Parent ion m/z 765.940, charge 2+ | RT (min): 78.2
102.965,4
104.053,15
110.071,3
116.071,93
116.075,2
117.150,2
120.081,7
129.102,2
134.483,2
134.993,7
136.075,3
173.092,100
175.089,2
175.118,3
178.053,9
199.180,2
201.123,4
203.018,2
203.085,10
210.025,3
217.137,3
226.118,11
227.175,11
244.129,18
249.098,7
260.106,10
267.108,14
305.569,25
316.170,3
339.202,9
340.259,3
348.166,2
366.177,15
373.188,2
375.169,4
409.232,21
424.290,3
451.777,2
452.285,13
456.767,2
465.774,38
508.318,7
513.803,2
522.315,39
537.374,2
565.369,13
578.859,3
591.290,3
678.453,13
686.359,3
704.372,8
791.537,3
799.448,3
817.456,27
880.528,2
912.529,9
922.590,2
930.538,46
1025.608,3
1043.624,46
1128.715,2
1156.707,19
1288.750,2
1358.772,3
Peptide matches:
- EHVPQLLLLLMAGP (prob. 99%)
PTMs: none; Chemical formula: C71H119N17O18S; Calculated mass: 1529.8640 Da; Explained intensity: 86%; Bonds covered: 11 of 13; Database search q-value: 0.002; Source protein: Collagen alpha-3(VI) chain (Col6a3, E9PWQ3); Protein's organism: Mus musculus; Precursor neutral mass: 1529.865 Da; Residues the ladder does not order: E1-H2, P4-Q5
Ions assigned:
102.965,4 (unassigned)
104.053,15 (imm M)
110.071,3 (imm H)
116.071,93 (y1)
116.075,2 (unassigned)
117.150,2 (unassigned)
120.081,7 (unassigned)
129.102,2 (unassigned)
134.483,2 (unassigned)
134.993,7 (unassigned)
136.075,3 (unassigned)
173.092,100 (y2)
175.089,2 (MA-CO internal)
175.118,3 (unassigned)
178.053,9 (unassigned)
199.180,2 (LL-CO internal)
201.123,4 (unassigned)
203.018,2 (unassigned)
203.085,10 (MA internal)
210.025,3 (unassigned)
217.137,3 (unassigned)
226.118,11 (y3-H2O)
227.175,11 (LL internal)
244.129,18 (y3)
249.098,7 (b2-H2O)
260.106,10 (MAG internal)
267.108,14 (b2)
305.569,25 (unassigned)
316.170,3 (LMA internal)
339.202,9 (PQL internal)
340.259,3 (LLL internal)
348.166,2 (b3-H2O)
366.177,15 (b3)
373.188,2 (LMAG internal)
375.169,4 (y4)
409.232,21 (b7 2+)
424.290,3 (unassigned)
451.777,2 (unassigned)
452.285,13 (PQLL internal)
456.767,2 (b8-H2O 2+)
465.774,38 (b8 2+)
508.318,7 (unassigned)
513.803,2 (b9-NH3 2+)
522.315,39 (b9 2+)
537.374,2 (unassigned)
565.369,13 (PQLLL internal)
578.859,3 (b10 2+)
591.290,3 (b5)
678.453,13 (PQLLLL internal)
686.359,3 (b6-H2O)
704.372,8 (b6)
791.537,3 (unassigned)
799.448,3 (b7-H2O)
817.456,27 (b7)
880.528,2 (unassigned)
912.529,9 (b8-H2O)
922.590,2 (unassigned)
930.538,46 (b8)
1025.608,3 (b9-H2O)
1043.624,46 (b9)
1128.715,2 (a10)
1156.707,19 (b10)
1288.750,2 (unassigned)
1358.772,3 (unassigned)

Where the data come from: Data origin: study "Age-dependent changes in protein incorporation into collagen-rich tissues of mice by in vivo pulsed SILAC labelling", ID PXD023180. Source species: Mus musculus. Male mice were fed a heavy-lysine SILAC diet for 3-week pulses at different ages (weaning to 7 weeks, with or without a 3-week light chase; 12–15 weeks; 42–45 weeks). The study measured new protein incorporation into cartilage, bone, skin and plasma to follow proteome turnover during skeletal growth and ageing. Experimental condition: treatment: pulsed SILAC heavy lysine diet. Digestion protease: trypsin. Peptide fragmentation: HCD.